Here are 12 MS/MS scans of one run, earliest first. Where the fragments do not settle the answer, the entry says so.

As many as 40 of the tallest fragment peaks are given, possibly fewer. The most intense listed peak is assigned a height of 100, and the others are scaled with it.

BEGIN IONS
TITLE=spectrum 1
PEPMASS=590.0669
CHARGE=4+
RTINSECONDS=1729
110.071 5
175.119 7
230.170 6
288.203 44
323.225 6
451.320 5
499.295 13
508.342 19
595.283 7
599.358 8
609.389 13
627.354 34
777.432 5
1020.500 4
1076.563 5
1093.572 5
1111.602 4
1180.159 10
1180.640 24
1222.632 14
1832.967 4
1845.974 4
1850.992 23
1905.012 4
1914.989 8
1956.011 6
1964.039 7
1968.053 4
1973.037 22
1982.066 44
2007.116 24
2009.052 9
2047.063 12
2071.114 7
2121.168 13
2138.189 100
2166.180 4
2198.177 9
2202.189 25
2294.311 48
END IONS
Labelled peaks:
110.071  H immonium
451.320  y1
499.295  b2
508.342  y2
599.358  a3
609.389  y3
627.354  b3
1093.572  b8
Peptide matches:
#1 (+304.21)-GHQPPGSQQPNTNTTGK(+304.21) (0.90)
Calculated mass: 2356.2381 Da; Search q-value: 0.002; Precursor neutral mass: 2356.238 Da

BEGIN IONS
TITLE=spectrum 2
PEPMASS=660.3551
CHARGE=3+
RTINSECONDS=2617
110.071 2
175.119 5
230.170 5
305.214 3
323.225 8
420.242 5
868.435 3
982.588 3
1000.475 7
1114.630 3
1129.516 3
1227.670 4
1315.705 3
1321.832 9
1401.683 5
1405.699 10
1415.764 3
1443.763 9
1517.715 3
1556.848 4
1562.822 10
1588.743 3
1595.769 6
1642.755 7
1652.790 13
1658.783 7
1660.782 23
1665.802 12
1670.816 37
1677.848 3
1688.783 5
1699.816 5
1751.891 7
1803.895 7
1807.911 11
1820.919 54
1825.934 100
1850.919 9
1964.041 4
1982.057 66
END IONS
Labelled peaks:
175.119  y1
305.214  tag ion
420.242  b1
Peptide matches:
#1 (+304.21)-DK(+304.21)EMNSQIYSR (0.60)
Precursor neutral mass: 1978.043 Da

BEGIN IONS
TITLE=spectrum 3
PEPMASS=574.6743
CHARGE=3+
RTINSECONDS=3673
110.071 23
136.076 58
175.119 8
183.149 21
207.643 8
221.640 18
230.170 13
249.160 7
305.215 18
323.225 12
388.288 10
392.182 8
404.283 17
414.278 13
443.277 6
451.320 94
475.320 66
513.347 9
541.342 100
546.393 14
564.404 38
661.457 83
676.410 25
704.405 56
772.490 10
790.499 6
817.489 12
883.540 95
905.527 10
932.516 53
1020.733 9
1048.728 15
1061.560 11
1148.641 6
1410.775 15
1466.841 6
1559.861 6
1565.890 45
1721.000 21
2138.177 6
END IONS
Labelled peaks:
110.071  H immonium
136.076  Y immonium
221.640  b1^2+
305.215  tag ion
392.182  internal YLD
414.278  a1
451.320  y1
513.347  a2
541.342  b2
546.393  y2-18
564.404  y2
661.457  y3
676.410  a3
704.405  b3
772.490  y4-18
790.499  y4
817.489  b4
905.527  y5
932.516  b5
1061.560  b6
Peptide matches:
#1 (+304.21)-HVYLDEPIK(+304.21) (0.99)
Calculated mass: 1721.0009 Da; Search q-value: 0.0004; Precursor neutral mass: 1721.001 Da

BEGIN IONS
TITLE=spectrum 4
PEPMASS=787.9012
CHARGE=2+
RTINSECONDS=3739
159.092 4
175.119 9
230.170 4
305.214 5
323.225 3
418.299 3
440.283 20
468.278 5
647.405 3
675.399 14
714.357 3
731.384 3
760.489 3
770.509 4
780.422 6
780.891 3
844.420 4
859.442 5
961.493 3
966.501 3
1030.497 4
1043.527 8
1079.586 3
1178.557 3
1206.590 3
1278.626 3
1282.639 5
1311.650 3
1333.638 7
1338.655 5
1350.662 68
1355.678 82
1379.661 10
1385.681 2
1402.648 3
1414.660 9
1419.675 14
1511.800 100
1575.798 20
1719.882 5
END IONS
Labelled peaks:
159.092  W immonium
175.119  y1
305.214  tag ion
440.283  a1
468.278  b1
714.357  y5-17
731.384  y5
780.422  b4-64
844.420  b4
859.442  y6
966.501  b5-64
1030.497  b5
1043.527  y8-64
1079.586  b6-64
Peptide matches:
#1 (+304.21)-YM(+15.99)TQWIQER (0.90)
Calculated mass: 1573.7884 Da; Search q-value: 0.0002; Precursor neutral mass: 1573.788 Da

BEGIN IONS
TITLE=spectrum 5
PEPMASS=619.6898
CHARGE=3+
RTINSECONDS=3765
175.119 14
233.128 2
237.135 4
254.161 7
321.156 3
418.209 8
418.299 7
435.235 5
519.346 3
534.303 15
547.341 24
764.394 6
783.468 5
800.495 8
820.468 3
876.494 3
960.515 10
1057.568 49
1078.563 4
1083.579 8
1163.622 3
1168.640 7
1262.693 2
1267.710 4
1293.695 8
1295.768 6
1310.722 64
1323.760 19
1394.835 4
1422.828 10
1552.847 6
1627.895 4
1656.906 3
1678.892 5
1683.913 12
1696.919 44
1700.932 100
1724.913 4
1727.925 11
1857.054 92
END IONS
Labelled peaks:
175.119  y1
254.161  internal PR
321.156  y2-17
418.209  y3-17
418.299  b1
435.235  y3
519.346  a2
534.303  y4
547.341  b2
764.394  y6
783.468  b4-17
800.495  b4
960.515  y8
1057.568  y9
1293.695  y11-17
1295.768  a9
1310.722  y11
1323.760  b9
1394.835  a10
1422.828  b10
1857.054  prec
Peptide matches:
#1 (+304.21)-LEPRPPVTEVPYR (0.99)
Calculated mass: 1856.0481 Da; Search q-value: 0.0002; Precursor neutral mass: 1856.048 Da

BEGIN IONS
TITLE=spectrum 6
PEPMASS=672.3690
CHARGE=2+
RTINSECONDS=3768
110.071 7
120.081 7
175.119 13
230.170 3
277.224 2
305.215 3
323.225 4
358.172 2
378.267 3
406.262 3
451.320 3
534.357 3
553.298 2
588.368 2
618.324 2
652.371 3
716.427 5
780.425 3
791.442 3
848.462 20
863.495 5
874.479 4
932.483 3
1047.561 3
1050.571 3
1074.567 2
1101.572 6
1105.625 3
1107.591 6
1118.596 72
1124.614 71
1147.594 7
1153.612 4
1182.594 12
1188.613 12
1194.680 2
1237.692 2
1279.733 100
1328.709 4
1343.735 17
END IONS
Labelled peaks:
120.081  F immonium
175.119  y1
305.215  tag ion
378.267  a1
406.262  b1
553.298  b2
588.368  b3-64
652.371  b3
716.427  b4-64
780.425  b4
791.442  y6
863.495  b5-64
874.479  y7-64
1105.625  b7-64
1343.735  prec
Peptide matches:
#1 (+304.21)-TM(+15.99)VQFLER (0.90)
Calculated mass: 1342.7240 Da; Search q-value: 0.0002; Precursor neutral mass: 1342.723 Da

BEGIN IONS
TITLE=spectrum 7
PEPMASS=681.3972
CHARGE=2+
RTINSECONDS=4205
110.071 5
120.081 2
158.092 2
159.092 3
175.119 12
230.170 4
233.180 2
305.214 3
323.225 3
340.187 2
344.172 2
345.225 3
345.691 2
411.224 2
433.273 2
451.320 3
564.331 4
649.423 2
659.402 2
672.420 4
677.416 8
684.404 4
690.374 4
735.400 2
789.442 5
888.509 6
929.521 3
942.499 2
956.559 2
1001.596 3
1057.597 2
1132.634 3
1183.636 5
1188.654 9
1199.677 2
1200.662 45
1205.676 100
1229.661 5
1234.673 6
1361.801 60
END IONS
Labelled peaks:
158.092  y1-17
159.092  W immonium
175.119  y1
305.214  tag ion
344.172  y2-17
433.273  b1
672.420  y5
690.374  b3
789.442  b4
888.509  b5
929.521  y7
1001.596  b6
Peptide matches:
#1 (+304.21)-QQEVVLWR (0.90)
Calculated mass: 1360.7788 Da; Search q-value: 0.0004; Precursor neutral mass: 1360.780 Da
Apparently also in the isolation window: (+304.21)-TASIPLEAVR (2+), giving y3 345.225, b3 564.331, b4 677.416, y6 684.404

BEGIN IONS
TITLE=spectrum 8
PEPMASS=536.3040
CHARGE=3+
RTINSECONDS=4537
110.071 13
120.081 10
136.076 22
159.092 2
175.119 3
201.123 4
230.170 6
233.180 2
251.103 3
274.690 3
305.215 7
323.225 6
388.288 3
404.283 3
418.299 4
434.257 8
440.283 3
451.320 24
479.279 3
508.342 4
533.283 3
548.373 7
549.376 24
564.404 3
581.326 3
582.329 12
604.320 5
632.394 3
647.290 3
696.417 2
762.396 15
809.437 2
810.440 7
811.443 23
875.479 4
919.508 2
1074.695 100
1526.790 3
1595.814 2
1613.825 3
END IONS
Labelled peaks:
120.081  F immonium
136.076  Y immonium
274.690  y2^2+
305.215  tag ion
434.257  b1
451.320  y1
548.373  y2
581.326  b2
809.437  b4
Peptide matches:
#1 (+304.21)-EFIDYSPK(+304.21) (0.98)
Calculated mass: 1605.8900 Da; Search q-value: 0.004; Precursor neutral mass: 1605.890 Da

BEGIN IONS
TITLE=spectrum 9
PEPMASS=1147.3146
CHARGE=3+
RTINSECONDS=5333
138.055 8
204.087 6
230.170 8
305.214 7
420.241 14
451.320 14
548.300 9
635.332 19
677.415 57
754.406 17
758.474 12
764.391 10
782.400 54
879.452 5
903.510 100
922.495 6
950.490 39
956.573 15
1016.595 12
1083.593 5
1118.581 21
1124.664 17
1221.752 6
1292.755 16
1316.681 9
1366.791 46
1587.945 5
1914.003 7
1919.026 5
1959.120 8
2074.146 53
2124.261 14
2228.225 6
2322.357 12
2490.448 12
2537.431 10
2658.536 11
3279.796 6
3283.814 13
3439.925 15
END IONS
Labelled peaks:
305.214  tag ion
420.241  b1
451.320  y1
548.300  b2
635.332  b3
677.415  y3
754.406  a4
758.474  internal PLK(+304.21)D
764.391  b4-18
782.400  b4
879.452  b5
903.510  y5
922.495  a6
950.490  b6
956.573  internal PTPLK(+304.21)D
1016.595  y6
1118.581  b8
1316.681  b10
1366.791  y10
1959.120  b13
2074.146  b14
2124.261  y14
2228.225  b16
2322.357  y16
2490.448  y18
2537.431  b19
2658.536  y20
3439.925  prec
Peptide matches:
#1 (+304.21)-DQSFPAPAPTPLK(+304.21)DPGPVIPEPEK(+304.21) (0.99)
Calculated mass: 3438.9220 Da; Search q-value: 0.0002; Precursor neutral mass: 3438.922 Da

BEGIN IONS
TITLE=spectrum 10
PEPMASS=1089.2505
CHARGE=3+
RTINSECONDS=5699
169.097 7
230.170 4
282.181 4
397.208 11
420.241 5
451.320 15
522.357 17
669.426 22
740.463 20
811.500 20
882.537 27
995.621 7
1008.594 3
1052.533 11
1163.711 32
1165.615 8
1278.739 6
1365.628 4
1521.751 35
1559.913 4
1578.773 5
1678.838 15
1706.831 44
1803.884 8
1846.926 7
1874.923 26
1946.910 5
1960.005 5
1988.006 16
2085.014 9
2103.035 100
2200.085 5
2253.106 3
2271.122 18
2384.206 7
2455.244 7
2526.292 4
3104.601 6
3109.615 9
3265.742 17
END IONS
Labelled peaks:
169.097  internal PA
282.181  internal PAL
397.208  internal PALD
420.241  b1
451.320  y1
522.357  y2
669.426  y3
740.463  y4
811.500  y5
882.537  y6
995.621  y7
1052.533  b6
1163.711  y9
1165.615  b7
1278.739  y10
1521.751  b11
1559.913  y13
1578.773  b12
1678.838  a13
1706.831  b13
1803.884  b14
1846.926  a15
1874.923  b15
1960.005  a16
1988.006  b16
2085.014  b17-18
2103.035  b17
2200.085  b18
2253.106  b19-18
2271.122  b19
2384.206  b20
2455.244  b21
2526.292  b22
3265.742  prec
Peptide matches:
#1 (+304.21)-DYTRPDLPSGDGQPALDPAIAAAFAK(+304.21) (0.99)
Calculated mass: 3264.7276 Da; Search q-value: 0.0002; Precursor neutral mass: 3264.730 Da

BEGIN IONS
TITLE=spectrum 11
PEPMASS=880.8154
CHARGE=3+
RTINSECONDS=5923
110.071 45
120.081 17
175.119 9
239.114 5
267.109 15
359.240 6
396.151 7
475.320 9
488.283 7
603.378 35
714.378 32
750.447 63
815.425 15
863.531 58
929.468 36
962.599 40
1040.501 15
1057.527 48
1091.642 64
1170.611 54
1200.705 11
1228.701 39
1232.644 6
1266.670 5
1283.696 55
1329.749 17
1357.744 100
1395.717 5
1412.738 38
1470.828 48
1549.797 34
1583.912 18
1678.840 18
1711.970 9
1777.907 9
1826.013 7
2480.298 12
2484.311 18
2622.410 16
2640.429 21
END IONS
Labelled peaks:
110.071  H immonium
120.081  F immonium
175.119  y1
239.114  internal EH-28
267.109  internal EH
359.240  y3
396.151  internal EHE
475.320  b2
488.283  y4
603.378  b3
714.378  y6
750.447  b4
815.425  y7
863.531  b5
929.468  y8
962.599  b6
1040.501  y9-17
1057.527  y9
1091.642  b7
1170.611  y10
1200.705  a8
1228.701  b8
1266.670  y11-17
1283.696  y11
1329.749  a9
1357.744  b9
1395.717  y12-17
1412.738  y12
1470.828  b10
1549.797  y13
1583.912  b11
1678.840  y14
1711.970  b12
1777.907  y15
1826.013  b13
2640.429  prec
Peptide matches:
#1 (+304.21)-GIQFLVEHELLQNTPEEIAR (0.99)
Calculated mass: 2639.4244 Da; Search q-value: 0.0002; Precursor neutral mass: 2639.424 Da

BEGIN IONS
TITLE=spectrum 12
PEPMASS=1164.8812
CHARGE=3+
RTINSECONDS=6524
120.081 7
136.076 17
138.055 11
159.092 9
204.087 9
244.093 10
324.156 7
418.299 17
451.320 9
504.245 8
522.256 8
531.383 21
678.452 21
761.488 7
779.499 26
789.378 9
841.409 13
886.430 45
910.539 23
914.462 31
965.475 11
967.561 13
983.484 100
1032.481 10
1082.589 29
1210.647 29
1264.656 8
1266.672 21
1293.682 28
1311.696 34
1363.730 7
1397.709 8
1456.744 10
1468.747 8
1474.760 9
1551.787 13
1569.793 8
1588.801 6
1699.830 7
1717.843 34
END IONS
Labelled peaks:
120.081  F immonium
136.076  Y immonium
159.092  W immonium
244.093  internal DQ
324.156  internal PPE
418.299  b1
522.256  internal PPPET
531.383  b2
678.452  b3
761.488  b4-18
779.499  b4
789.378  y7
886.430  y8
910.539  b5
965.475  y9-18
967.561  b6
983.484  y9
1082.589  b7
1210.647  b8
1293.682  b9-18
1311.696  b9
1456.744  b10-18
1474.760  b10
1588.801  b11
1699.830  b12-18
1717.843  b12
Peptide matches:
#1 (+304.21)-LIFTMGDQTYNEMGDVDQFPPPETWGSL (0.99)
Calculated mass: 3491.6226 Da; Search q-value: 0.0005; Precursor neutral mass: 3491.622 Da

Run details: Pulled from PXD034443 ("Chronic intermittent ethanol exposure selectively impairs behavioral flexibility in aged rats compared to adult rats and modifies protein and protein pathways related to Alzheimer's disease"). The sample derives from Rattus norvegicus. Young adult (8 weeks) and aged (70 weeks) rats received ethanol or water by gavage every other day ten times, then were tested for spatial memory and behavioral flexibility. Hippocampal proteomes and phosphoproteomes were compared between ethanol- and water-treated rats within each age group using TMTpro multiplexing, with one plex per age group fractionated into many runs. Hippocampus homogenized in 8 M urea/HEPES by sonication, reduced with TCEP, alkylated with iodoacetamide, trypsin digested; TMTpro labelled, fractionated, phosphopeptides enriched for phospho runs; analysed on Q Exactive HF. Experimental condition: material: hippocampus; time: young adult (8 weeks old at start); tmt mix: ethanol gavage and water gavage rats; fraction: 1. Proteins were proteolysed with trypsin. Instrument used: Q Exactive HF.